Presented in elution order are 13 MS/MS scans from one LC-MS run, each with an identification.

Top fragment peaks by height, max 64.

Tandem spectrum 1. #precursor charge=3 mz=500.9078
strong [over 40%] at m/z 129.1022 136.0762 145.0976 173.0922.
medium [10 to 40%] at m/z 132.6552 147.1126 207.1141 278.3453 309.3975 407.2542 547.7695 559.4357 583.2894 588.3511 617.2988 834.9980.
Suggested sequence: TAYASM[+15.9949]ASNPTSRK
Reliability: 0.90
Monoisotopic mass: 1499.7038 Da; Intensity explained: 69%; Precursor neutral mass: 1499.702 Da; Order not shown by the fragments: T1-A2, S5-N9, P10-R13
Peak identities: 145.0976 (a_2) | 136.0762 (imm(Y)) | 173.0922 (b_2) | 129.1022 (y_1-H2O) | 588.3511 (y_5) | 147.1126 (y_1) | 547.7695 (y_10^2) | 583.2894 (y_11^2)

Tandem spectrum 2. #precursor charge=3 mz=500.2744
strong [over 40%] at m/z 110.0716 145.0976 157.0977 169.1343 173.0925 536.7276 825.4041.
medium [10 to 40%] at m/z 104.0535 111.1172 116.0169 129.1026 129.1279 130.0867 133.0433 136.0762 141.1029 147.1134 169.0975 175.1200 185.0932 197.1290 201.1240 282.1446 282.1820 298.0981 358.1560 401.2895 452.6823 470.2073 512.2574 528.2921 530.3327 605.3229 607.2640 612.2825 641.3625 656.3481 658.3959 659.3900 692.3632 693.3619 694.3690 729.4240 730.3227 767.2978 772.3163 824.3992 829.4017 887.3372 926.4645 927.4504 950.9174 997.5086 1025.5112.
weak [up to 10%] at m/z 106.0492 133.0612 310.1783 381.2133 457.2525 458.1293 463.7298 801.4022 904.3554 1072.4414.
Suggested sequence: ARQTAQNAQEILR
Reliability: 0.90
Monoisotopic mass: 1497.8012 Da; Intensity explained: 12%; Precursor neutral mass: 1497.801 Da; Order not shown by the fragments: A1-T4
Peak identities: 530.3327 (y_4) | 658.3959 (y_5) | 175.1200 (y_1) | 656.3481 (b_6) | 528.2921 (b_5) | 401.2895 (y_3) | 729.4240 (y_6) | 641.3625 (y_5-NH3) | 824.3992 (b_8-NH3) | 457.2525 (b_4)

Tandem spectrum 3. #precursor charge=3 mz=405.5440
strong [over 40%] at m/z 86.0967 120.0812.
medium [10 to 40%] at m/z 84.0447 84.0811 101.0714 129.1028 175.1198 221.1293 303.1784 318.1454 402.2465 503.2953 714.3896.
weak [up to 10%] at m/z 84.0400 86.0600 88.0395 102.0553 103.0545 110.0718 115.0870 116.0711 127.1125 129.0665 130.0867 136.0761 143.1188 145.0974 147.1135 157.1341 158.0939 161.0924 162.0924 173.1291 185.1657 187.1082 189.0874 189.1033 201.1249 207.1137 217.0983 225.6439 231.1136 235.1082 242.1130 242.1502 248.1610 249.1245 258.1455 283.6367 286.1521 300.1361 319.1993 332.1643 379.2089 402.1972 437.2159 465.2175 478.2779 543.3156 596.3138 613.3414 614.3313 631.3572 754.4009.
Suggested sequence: FSTFTQTVQR
Reliability: 0.99
Monoisotopic mass: 1213.6091 Da; Intensity explained: 62%; Precursor neutral mass: 1213.610 Da; Order not shown by the fragments: F1-S2, T3-T5
Peak identities: 120.0812 (imm(F)) | 84.0447 (imm(Q-NH3)) | 503.2953 (y_4) | 101.0714 (imm(Q)) | 303.1784 (y_2) | 175.1198 (y_1) | 402.2465 (y_3) | 221.1293 (internal TF-CO) | 318.1454 (b_3-H2O) | 714.3896 (y_6-H2O) | 286.1521 (y_2-NH3) | 614.3313 (y_5-NH3) | 249.1245 (internal TF) | 613.3414 (y_5-H2O) | 207.1137 (a_2) | 173.1291 (internal TV-CO) | 231.1136 (internal TF-H2O) | 158.0939 (y_1-NH3) | 189.0874 (internal ST) | 161.0924 (internal ST-CO) | 201.1249 (internal TV) | 217.0983 (b_2-H2O) | 235.1082 (b_2) | 465.2175 (b_4-H2O) | 631.3572 (y_5)

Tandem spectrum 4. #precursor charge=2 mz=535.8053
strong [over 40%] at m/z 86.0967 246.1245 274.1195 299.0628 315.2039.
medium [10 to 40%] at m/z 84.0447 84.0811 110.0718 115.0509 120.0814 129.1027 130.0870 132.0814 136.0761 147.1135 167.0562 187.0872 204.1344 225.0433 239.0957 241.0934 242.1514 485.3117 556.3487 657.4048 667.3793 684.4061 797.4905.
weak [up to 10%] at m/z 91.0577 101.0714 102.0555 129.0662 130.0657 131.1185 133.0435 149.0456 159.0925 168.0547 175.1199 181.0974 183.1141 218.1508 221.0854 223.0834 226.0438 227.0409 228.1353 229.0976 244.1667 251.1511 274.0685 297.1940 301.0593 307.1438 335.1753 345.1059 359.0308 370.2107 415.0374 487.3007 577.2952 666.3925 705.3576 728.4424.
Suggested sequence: SWIQAGLPAK
Reliability: 0.99
Monoisotopic mass: 1069.5920 Da; Intensity explained: 56%; Precursor neutral mass: 1069.596 Da; Order not shown by the fragments: S1-W2, G6-L7
Peak identities: 274.1195 (b_2) | 86.0967 (imm(L/I)) | 246.1245 (a_2) | 315.2039 (y_3) | 556.3487 (y_6) | 147.1135 (y_1) | 797.4905 (y_8) | 667.3793 (y_7-NH3) | 684.4061 (y_7) | 84.0447 (imm(Q-NH3)) | 485.3117 (y_5) | 129.1027 (y_1-H2O) | 242.1514 (internal IQ) | 84.0811 (imm(K-NH3)) | 130.0870 (y_1-NH3) | 101.0714 (imm(Q)) | 297.1940 (y_3-H2O) | 370.2107 (internal IQAG) | 129.0662 (internal AG) | 159.0925 (imm(W)) | 218.1508 (y_2)

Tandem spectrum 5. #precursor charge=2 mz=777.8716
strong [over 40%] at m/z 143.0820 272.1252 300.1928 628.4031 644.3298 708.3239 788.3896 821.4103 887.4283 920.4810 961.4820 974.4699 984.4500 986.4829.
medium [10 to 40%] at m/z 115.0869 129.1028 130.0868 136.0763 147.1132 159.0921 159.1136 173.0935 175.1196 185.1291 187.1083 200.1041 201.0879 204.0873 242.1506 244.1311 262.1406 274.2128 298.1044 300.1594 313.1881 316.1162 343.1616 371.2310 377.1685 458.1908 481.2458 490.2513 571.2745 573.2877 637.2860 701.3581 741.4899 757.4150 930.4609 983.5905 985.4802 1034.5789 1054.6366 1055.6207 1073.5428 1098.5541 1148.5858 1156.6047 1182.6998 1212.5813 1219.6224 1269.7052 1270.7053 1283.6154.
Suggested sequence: AAEADLYLAM[+15.9949]IDDK
Reliability: 0.99
Monoisotopic mass: 1553.7283 Da; Intensity explained: 43%; Precursor neutral mass: 1553.729 Da; Order not shown by the fragments: none
Peak identities: 143.0820 (b_2) | 821.4103 (y_7) | 708.3239 (y_6) | 272.1252 (b_3) | 644.3298 (y_6-CH4SO) | 920.4810 (y_8-CH4SO) | 115.0869 (a_2) | 757.4150 (y_7-CH4SO) | 637.2860 (y_5) | 490.2513 (y_4) | 458.1908 (b_5) | 136.0763 (imm(Y)) | 298.1044 (internal EAD-H2O) | 377.1685 (y_3) | 262.1406 (y_2) | 1148.5858 (y_10-CH4SO) | 316.1162 (internal EAD) | 147.1132 (y_1) | 129.1028 (y_1-H2O) | 1212.5813 (y_10) | 1283.6154 (y_11) | 573.2877 (y_5-CH4SO) | 130.0868 (y_1-NH3) | 343.1616 (b_4) | 571.2745 (b_6) | 1219.6224 (y_11-CH4SO) | 244.1311 (a_3)

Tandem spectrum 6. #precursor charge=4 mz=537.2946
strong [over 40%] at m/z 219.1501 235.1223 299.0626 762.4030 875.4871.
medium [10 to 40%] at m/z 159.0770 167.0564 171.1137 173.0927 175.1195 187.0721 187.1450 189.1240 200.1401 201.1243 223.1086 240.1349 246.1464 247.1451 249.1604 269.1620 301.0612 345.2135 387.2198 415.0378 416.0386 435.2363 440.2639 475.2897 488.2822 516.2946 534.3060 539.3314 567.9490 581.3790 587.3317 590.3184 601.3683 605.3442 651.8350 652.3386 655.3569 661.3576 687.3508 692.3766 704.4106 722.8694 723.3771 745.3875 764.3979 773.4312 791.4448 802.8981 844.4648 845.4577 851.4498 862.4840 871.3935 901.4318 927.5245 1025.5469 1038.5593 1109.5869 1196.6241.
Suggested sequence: FVPHVTVAVSAYLTADEAKK
Reliability: 0.90
Monoisotopic mass: 2145.1470 Da; Intensity explained: 32%; Precursor neutral mass: 2145.149 Da; Order not shown by the fragments: F1-V2, P3-V9, E17-K20
Peak identities: 762.4030 (y_7) | 219.1501 (a_2) | 875.4871 (y_8) | 605.3442 (internal PHVTVA) | 661.3576 (y_6) | 475.2897 (y_4) | 1038.5593 (y_9) | 590.3184 (y_5) | 247.1451 (b_2) | 1109.5869 (y_10) | 435.2363 (internal PHVT) | 1196.6241 (y_11) | 534.3060 (internal PHVTV)

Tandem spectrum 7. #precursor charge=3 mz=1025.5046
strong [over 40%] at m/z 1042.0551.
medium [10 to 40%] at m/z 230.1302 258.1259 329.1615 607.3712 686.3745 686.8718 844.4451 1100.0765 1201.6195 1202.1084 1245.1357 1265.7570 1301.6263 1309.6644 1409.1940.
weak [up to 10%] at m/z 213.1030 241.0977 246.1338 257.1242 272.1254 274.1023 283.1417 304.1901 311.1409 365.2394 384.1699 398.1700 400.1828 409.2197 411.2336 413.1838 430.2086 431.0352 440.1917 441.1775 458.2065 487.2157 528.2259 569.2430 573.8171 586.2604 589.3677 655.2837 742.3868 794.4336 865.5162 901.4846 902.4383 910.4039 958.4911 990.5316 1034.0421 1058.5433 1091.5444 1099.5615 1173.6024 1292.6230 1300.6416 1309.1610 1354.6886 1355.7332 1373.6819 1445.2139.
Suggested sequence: WAAEQSGFDPANITSQPQPEVVDLYRR
Reliability: 0.90
Monoisotopic mass: 3073.4894 Da; Intensity explained: 63%; Precursor neutral mass: 3073.492 Da; Order not shown by the fragments: W1-A2, G7-F8, P10-I13, T14-Q16, P17-Q18, P19-V21, V22-D23, L24-R27
Peak identities: 1042.0551 (y_18^2) | 258.1259 (b_2) | 1245.1357 (y_22^2) | 607.3712 (y_4) | 329.1615 (b_3) | 686.8718 (y_11^2 isotope) | 230.1302 (a_2) | 686.3745 (y_11^2) | 1201.6195 (y_21^2) | 844.4451 (y_14^2) | 1409.1940 (y_25^2) | 1300.6416 (y_23-NH3^2) | 1099.5615 (y_19^2) | 1354.6886 (y_11-NH3) | 573.8171 (y_9^2) | 458.2065 (b_4) | 1373.6819 (y_24^2) | 586.2604 (b_5) | 283.1417 (internal PAN) | 1309.1610 (y_23^2) | 411.2336 (y_6^2) | 655.2837 (b_6-H2O) | 430.2086 (a_4) | 569.2430 (b_5-NH3) | 440.1917 (b_4-H2O) | 400.1828 (internal AAEQ) | 272.1254 (internal AAE) | 398.1700 (internal DPAN) | 304.1901 (y_4^2)

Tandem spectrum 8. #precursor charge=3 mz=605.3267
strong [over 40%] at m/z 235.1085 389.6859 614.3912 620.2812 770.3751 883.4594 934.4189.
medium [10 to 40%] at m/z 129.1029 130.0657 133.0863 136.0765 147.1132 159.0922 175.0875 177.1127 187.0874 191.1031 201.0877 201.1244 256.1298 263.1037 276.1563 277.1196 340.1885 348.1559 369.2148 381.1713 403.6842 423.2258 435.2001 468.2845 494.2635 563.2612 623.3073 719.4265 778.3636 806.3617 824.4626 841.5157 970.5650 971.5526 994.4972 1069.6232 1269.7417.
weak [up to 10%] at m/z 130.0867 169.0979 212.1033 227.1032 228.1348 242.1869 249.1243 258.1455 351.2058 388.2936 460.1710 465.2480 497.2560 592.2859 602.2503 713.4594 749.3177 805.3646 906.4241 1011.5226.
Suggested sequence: DFNPASLVEQVPELKK
Reliability: 0.99
Monoisotopic mass: 1812.9622 Da; Intensity explained: 32%; Precursor neutral mass: 1812.958 Da; Order not shown by the fragments: D1-F2, P4-A5, S6-L7, P12-E13, L14-K15
Peak identities: 235.1085 (a_2) | 614.3912 (y_5) | 129.1029 (y_1-H2O) | 1069.6232 (y_9) | 263.1037 (b_2) | 970.5650 (y_8) | 719.4265 (y_13^2) | 147.1132 (y_1) | 468.2845 (internal PELK) | 369.2148 (internal PASL) | 256.1298 (internal PAS) | 340.1885 (internal PEL) | 1269.7417 (y_11) | 841.5157 (y_7) | 388.2936 (y_3) | 130.0867 (y_1-NH3) | 713.4594 (y_6)

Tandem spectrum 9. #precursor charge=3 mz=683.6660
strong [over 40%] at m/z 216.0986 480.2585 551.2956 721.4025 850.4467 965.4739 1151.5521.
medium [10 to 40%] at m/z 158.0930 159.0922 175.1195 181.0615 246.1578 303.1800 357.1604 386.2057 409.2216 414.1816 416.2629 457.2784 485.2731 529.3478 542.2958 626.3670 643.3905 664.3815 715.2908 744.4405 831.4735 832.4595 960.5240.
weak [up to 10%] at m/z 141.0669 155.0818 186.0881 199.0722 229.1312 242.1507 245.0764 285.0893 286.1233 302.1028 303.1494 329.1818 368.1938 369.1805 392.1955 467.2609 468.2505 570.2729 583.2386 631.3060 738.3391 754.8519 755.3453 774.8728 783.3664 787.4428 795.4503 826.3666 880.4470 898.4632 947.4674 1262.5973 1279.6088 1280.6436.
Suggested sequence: SQIGVGPMQWDEGLAAYAR
Reliability: 0.99
Monoisotopic mass: 2047.9786 Da; Intensity explained: 73%; Precursor neutral mass: 2047.976 Da; Order not shown by the fragments: S1-Q2, P7-M8
Peak identities: 551.2956 (y_5) | 216.0986 (b_2) | 721.4025 (y_7) | 965.4739 (y_9) | 850.4467 (y_8) | 1151.5521 (y_10) | 480.2585 (y_4) | 175.1195 (y_1) | 159.0922 (imm(W)) | 409.2216 (y_3) | 664.3815 (y_6) | 414.1816 (internal GPMQ) | 158.0930 (y_1-NH3) | 357.1604 (internal PMQ) | 485.2731 (b_5) | 386.2057 (b_4) | 542.2958 (b_6) | 457.2784 (a_5) | 246.1578 (y_2) | 631.3060 (y_11-H2O^2) | 468.2505 (b_5-NH3) | 329.1818 (b_3) | 155.0818 (internal GP) | 1279.6088 (y_11) | 368.1938 (b_4-H2O) | 242.1507 (internal QI) | 286.1233 (internal GPM) | 199.0722 (b_2-NH3) | 369.1805 (b_4-NH3) | 245.0764 (internal DE) | 467.2609 (b_5-H2O) | 392.1955 (y_3-NH3) | 229.1312 (y_2-NH3) | 947.4674 (y_9-H2O)

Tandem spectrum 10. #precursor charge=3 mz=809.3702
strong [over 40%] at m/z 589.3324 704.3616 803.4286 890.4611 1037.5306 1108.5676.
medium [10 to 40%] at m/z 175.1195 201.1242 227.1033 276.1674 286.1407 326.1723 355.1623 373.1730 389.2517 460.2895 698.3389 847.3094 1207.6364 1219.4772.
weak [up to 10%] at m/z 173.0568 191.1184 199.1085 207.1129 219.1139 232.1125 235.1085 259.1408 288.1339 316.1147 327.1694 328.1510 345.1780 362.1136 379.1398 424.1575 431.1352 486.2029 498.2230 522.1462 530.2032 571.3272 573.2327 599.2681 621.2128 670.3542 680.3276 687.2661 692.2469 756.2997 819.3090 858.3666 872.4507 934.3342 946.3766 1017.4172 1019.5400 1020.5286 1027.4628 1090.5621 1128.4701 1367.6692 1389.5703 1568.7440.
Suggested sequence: GDLSPEVC[+57.0215]SNC[+57.0215]VAFSVDEALTR
Reliability: 0.99
Monoisotopic mass: 2425.0890 Da; Intensity explained: 86%; Precursor neutral mass: 2425.089 Da; Order not shown by the fragments: G1-D2, P5-E6, S9-N10
Peak identities: 890.4611 (y_8) | 1108.5676 (y_10) | 1037.5306 (y_9) | 704.3616 (y_6) | 803.4286 (y_7) | 589.3324 (y_5) | 373.1730 (b_4) | 460.2895 (y_4) | 698.3389 (b_7) | 227.1033 (internal PE) | 286.1407 (b_3) | 355.1623 (b_4-H2O) | 326.1723 (internal PEV) | 1207.6364 (y_11) | 276.1674 (y_2) | 389.2517 (y_3) | 201.1242 (internal LS) | 1219.4772 (b_11) | 175.1195 (y_1) | 486.2029 (internal PEVC[+57.0215]) | 522.1462 (internal C[+57.0215]SNC[+57.0215]) | 362.1136 (internal C[+57.0215]SN) | 680.3276 (b_7-H2O) | 1090.5621 (y_10-H2O) | 599.2681 (b_6) | 1367.6692 (y_12) | 571.3272 (y_5-H2O) | 191.1184 (internal AF-CO) | 573.2327 (internal PEVC[+57.0215]S) | 345.1780 (a_4) | 872.4507 (y_8-H2O) | 858.3666 (b_8) | 1389.5703 (b_13) | 199.1085 (internal PE-CO) | 207.1129 (internal FS-CO) | 235.1085 (internal FS) | 316.1147 (internal DEA) | 219.1139 (internal AF) | 1568.7440 (y_14) | 259.1408 (y_2-NH3) | 173.0568 (b_2)

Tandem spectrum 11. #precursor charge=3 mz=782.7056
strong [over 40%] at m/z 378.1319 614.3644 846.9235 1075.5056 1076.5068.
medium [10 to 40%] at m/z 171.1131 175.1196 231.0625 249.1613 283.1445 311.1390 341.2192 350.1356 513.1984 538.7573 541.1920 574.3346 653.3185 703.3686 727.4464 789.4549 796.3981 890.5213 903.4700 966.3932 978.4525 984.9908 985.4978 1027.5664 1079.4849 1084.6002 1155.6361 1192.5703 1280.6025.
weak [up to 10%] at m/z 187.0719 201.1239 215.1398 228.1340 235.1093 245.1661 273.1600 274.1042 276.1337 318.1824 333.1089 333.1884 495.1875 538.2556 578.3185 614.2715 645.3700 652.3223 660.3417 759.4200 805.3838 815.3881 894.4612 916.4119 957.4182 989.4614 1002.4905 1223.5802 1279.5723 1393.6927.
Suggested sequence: DDFYITGESYAGHYIPALASR
Reliability: 0.99
Monoisotopic mass: 2345.0964 Da; Intensity explained: 54%; Precursor neutral mass: 2345.095 Da; Order not shown by the fragments: G7-E8, S9-Y10, P16-L18, A19-S20
Peak identities: 614.3644 (y_6) | 846.9235 (y_16^2) | 378.1319 (b_3) | 890.5213 (y_8) | 903.4700 (y_17^2) | 1084.6002 (y_10) | 231.0625 (b_2) | 796.3981 (y_15^2) | 1155.6361 (y_11) | 727.4464 (y_7) | 1027.5664 (y_9) | 513.1984 (a_4) | 541.1920 (b_4) | 985.4978 (y_18^2 isotope) | 283.1445 (internal FY-CO) | 175.1196 (y_1) | 350.1356 (a_3) | 984.9908 (y_18^2) | 703.3686 (y_13^2) | 311.1390 (internal FY) | 333.1884 (y_3) | 187.0719 (internal GE) | 235.1093 (internal YA) | 894.4612 (y_17-H2O^2) | 274.1042 (internal GES) | 215.1398 (internal IT) | 578.3185 (y_11^2)
Another precursor seems to contribute: AVLGFPYYGYAWR (2+, m/z 781.89): 171.1131 (b_2) | 341.2192 (b_4) | 652.3223 (y_5) | 815.3881 (y_6) | 978.4525 (y_7) | 1075.5056 (y_8)

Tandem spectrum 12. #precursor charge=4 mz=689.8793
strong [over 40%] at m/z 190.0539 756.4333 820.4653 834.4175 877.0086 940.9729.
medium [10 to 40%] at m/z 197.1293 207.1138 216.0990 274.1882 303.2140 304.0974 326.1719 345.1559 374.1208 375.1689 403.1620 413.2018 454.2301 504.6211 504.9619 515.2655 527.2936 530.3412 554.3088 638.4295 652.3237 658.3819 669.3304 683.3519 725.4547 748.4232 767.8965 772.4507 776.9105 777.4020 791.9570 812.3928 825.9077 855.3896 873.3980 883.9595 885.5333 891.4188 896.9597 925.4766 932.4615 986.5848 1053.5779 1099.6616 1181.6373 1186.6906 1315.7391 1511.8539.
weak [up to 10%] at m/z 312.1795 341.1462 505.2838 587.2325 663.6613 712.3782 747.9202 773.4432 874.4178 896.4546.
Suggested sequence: GASFAVADATLLGAPVESLTLNQQVRK
Reliability: 0.99
Monoisotopic mass: 2755.4868 Da; Intensity explained: 43%; Precursor neutral mass: 2755.488 Da; Order not shown by the fragments: G1-S3, F4-T10, P15-V16, N22-Q23, Q24-V25, R26-K27
Peak identities: 756.4333 (y_13^2) | 820.4653 (y_15^2) | 877.0086 (y_16^2) | 986.5848 (y_8) | 1186.6906 (y_10) | 772.4507 (y_6) | 1315.7391 (y_11) | 326.1719 (internal PVE) | 658.3819 (y_11^2) | 885.5333 (y_7) | 1099.6616 (y_9) | 791.9570 (y_14^2) | 1511.8539 (y_13) | 873.3980 (b_10-H2O) | 216.0990 (b_3) | 303.2140 (y_2) | 413.2018 (internal PVES) | 504.6211 (y_13^3) | 345.1559 (b_4-H2O) | 891.4188 (b_10) | 515.2655 (b_6-H2O) | 748.4232 (y_13-NH3^2 isotope) | 530.3412 (y_4) | 747.9202 (y_13-NH3^2)

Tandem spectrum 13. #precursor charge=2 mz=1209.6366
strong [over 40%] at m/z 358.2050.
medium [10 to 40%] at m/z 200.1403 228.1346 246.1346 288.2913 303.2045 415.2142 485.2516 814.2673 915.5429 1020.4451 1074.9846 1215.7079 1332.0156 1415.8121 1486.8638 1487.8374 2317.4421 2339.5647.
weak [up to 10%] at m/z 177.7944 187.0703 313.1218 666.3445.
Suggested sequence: NIWANDFAASLSTLQALEGIVGK
Reliability: 0.90
Monoisotopic mass: 2417.2591 Da; Intensity explained: 30%; Precursor neutral mass: 2417.259 Da; Order not shown by the fragments: N1-I2, W3-A4, N5-A8, S10-L11, S12-I20, V21-K23
Peak identities: 1486.8638 (y_15) | 1215.7079 (y_12) | 1415.8121 (y_14) | 303.2045 (y_3) | 485.2516 (b_4) | 228.1346 (b_2) | 200.1403 (a_2)

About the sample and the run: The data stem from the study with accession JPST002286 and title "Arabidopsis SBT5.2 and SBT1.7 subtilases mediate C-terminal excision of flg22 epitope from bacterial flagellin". Protein digestion was performed with trypsin. Instrument: Q Exactive (fragmentation by HCD).